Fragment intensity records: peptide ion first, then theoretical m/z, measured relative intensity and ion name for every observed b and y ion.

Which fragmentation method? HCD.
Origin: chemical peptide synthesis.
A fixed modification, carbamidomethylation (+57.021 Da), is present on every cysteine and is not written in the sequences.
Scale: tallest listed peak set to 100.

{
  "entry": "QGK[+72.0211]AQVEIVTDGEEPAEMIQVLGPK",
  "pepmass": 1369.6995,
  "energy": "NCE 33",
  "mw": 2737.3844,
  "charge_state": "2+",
  "peak_mz": [147.113, 244.166, 301.187, 414.271, 457.241, 513.340, 641.398, 754.482, 885.523, 1014.565, 1182.655, 1311.698, 1440.740, 1497.762, 1612.789, 1713.836, 1812.905, 1925.989],
  "intensity": [4.0, 14.7, 46.2, 34.2, 34.1, 19.7, 30.3, 13.4, 22.7, 5.4, 100.0, 28.5, 6.5, 56.7, 25.9, 54.8, 25.3, 7.4],
  "label": ["y(1)+", "y(2)+", "y(3)+", "y(4)+", "b(4)+", "y(5)+", "y(6)+", "y(7)+", "y(8)+", "y(9)+", "y(11)+", "y(12)+", "y(13)+", "y(14)+", "y(15)+", "y(16)+", "y(17)+", "y(18)+"]
}

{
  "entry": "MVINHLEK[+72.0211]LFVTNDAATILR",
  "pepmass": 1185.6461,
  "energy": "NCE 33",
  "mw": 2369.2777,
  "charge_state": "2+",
  "peak_mz": [175.119, 231.116, 288.203, 344.200, 401.287, 458.243, 502.335, 573.372, 595.302, 644.409, 708.386, 759.436, 837.429, 873.479, 957.028, 974.527, 1014.050, 1037.545, 1070.592, 1073.595, 1150.629, 1220.663, 1297.697, 1333.747, 1396.766, 1533.864, 1662.906, 1775.990, 1913.049],
  "intensity": [29.9, 37.5, 9.7, 8.5, 8.0, 11.2, 9.2, 8.0, 52.9, 76.8, 33.3, 10.2, 31.7, 16.3, 14.2, 54.5, 4.1, 36.3, 2.1, 49.2, 19.8, 100.0, 12.9, 72.4, 8.5, 60.4, 78.0, 54.4, 11.6],
  "label": ["y(1)+", "b(2)+", "y(2)+", "b(3)+", "y(3)+", "b(4)+", "y(4)+", "y(5)+", "b(5)+", "y(6)+", "b(6)+", "y(7)+", "b(7)+", "y(8)+", "y(16)++", "y(9)+", "y(17)++", "b(8)+", "y(18)++", "y(10)+", "b(9)+", "y(11)+", "b(10)+", "y(12)+", "b(11)+", "y(13)+", "y(14)+", "y(15)+", "y(16)+"]
}

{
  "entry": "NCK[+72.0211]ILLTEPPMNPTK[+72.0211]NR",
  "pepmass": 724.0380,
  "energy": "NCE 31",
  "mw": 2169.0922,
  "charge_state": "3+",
  "peak_mz": [175.119, 275.081, 289.162, 344.193, 401.214, 466.735, 489.278, 515.261, 522.773, 563.787, 590.326, 619.826, 628.309, 678.832, 685.346, 687.378, 790.894, 801.421, 915.497, 932.462, 948.517, 1029.515, 1126.567, 1141.592, 1255.610, 1356.658],
  "intensity": [4.3, 0.1, 3.0, 11.0, 2.1, 0.5, 2.5, 9.6, 0.4, 100.0, 5.0, 0.7, 0.8, 0.1, 0.1, 27.1, 0.3, 15.0, 0.1, 5.9, 1.4, 20.0, 16.9, 0.1, 0.8, 0.3],
  "label": ["y(1)+", "b(2)+", "y(2)+", "y(5)++", "y(6)++", "y(7)++", "y(3)+", "y(8)++", "b(8)++", "y(9)++", "y(4)+", "b(10)++", "y(10)++", "y(11)++", "b(11)++", "y(5)+", "b(13)++", "y(6)+", "b(7)+", "y(7)+", "y(15)++", "y(8)+", "y(9)+", "b(9)+", "y(10)+", "y(11)+"]
}

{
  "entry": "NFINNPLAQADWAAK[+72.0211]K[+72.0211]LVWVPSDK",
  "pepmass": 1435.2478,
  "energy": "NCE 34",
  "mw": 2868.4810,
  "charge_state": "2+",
  "peak_mz": [147.113, 262.119, 262.140, 349.172, 375.203, 446.225, 489.246, 545.293, 603.289, 700.341, 731.372, 830.441, 884.462, 943.525, 1083.558, 1143.641, 1198.585, 1414.794, 1485.831],
  "intensity": [5.0, 13.0, 9.6, 10.9, 12.6, 100.0, 4.7, 18.1, 5.6, 2.2, 18.5, 8.1, 2.1, 5.5, 2.7, 3.3, 2.0, 3.9, 2.6],
  "label": ["y(1)+", "b(2)+", "y(2)+", "y(3)+", "b(3)+", "y(4)+", "b(4)+", "y(5)+", "b(5)+", "b(6)+", "y(6)+", "y(7)+", "b(8)+", "y(8)+", "b(10)+", "y(9)+", "b(11)+", "y(11)+", "y(12)+"]
}

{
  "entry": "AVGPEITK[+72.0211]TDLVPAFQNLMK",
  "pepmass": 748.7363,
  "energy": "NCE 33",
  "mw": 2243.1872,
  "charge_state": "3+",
  "peak_mz": [147.113, 171.113, 228.134, 278.153, 391.237, 434.742, 454.230, 474.752, 505.280, 567.314, 633.339, 668.361, 780.407, 851.444, 868.477, 948.497, 969.525, 1047.566, 1084.552, 1197.636, 1296.705],
  "intensity": [6.9, 5.5, 5.9, 4.8, 2.3, 0.9, 4.1, 41.3, 8.2, 16.7, 7.9, 4.5, 21.8, 18.7, 7.4, 100.0, 1.6, 2.7, 29.3, 8.3, 1.3],
  "label": ["y(1)+", "b(2)+", "b(3)+", "y(2)+", "y(3)+", "b(8)++", "b(5)+", "y(8)++", "y(4)+", "b(6)+", "y(5)+", "b(7)+", "y(6)+", "y(7)+", "b(8)+", "y(8)+", "b(9)+", "y(9)+", "b(10)+", "b(11)+", "b(12)+"]
}

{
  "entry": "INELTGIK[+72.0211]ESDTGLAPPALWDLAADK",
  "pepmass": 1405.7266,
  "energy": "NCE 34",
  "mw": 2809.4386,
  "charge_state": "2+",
  "peak_mz": [147.113, 228.134, 333.177, 357.177, 404.214, 517.298, 628.330, 632.325, 741.414, 818.404, 931.488, 1002.525, 1099.578, 1196.631, 1267.668, 1437.774],
  "intensity": [7.4, 9.6, 7.2, 26.3, 5.4, 11.6, 13.0, 11.5, 5.5, 16.5, 7.4, 8.1, 10.9, 100.0, 18.0, 9.6],
  "label": ["y(1)+", "b(2)+", "y(3)+", "b(3)+", "y(4)+", "y(5)+", "b(6)+", "y(6)+", "b(7)+", "y(7)+", "y(8)+", "y(9)+", "y(10)+", "y(11)+", "y(12)+", "y(14)+"]
}